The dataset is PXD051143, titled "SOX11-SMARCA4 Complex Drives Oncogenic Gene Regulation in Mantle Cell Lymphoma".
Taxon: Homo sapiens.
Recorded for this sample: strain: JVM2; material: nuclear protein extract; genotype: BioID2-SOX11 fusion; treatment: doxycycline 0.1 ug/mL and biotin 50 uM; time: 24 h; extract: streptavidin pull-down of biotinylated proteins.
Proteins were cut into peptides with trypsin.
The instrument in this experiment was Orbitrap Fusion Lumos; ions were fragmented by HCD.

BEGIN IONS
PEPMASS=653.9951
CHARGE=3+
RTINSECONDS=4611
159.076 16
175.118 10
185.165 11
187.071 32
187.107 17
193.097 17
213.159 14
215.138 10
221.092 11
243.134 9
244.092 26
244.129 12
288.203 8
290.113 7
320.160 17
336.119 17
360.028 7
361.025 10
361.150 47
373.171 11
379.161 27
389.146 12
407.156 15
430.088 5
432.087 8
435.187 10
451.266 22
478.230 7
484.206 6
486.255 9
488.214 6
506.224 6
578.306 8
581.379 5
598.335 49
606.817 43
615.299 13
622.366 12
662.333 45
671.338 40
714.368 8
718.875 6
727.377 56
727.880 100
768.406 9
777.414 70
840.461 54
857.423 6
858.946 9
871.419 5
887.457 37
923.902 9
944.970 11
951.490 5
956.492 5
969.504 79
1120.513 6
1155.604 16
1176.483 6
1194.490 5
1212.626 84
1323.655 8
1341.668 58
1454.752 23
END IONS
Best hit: ADGYVLEGK[Carboxymethyl]ELEFYLR (75%)
Observed mass: 1958.963 Da
Matched peaks:
- 159.08: a2
- 175.12: y1
- 185.17: internal VL-CO
- 187.07: b2
- 193.10: internal GY-CO
- 213.16: internal VL
- 215.14: internal LE-CO
- 221.09: internal GY
- 243.13: internal LE
- 244.09: b3
- 244.13: internal GK[Carboxymethyl]
- 288.20: y2
- 320.16: internal GYV
- 336.12: internal DGY
- 373.17: internal EGK[Carboxymethyl]
- 379.16: a4
- 389.15: b4-H2O
- 407.16: b4
- 435.19: internal DGYV
- 451.27: y3
- 478.23: a5
- 486.26: internal LEGK[Carboxymethyl]
- 488.21: b5-H2O
- 506.22: b5
- 578.31: y8²⁺
- 598.34: y4
- 606.82: y9²⁺
- 662.33: y10-H2O²⁺
- 671.34: y10²⁺
- 718.88: y11-H2O²⁺
- 727.38: y5
- 727.88: y11²⁺
- 768.41: y12-H2O²⁺
- 777.41: y12²⁺
- 840.46: y6
- 858.95: y13²⁺
- 887.46: y14²⁺
- 944.97: y15²⁺
- 951.49: y7-H2O
- 969.50: y7
- 1120.51: b10
- 1155.60: y8
- 1212.63: y9
- 1323.66: y10-H2O
- 1341.67: y10
- 1454.75: y11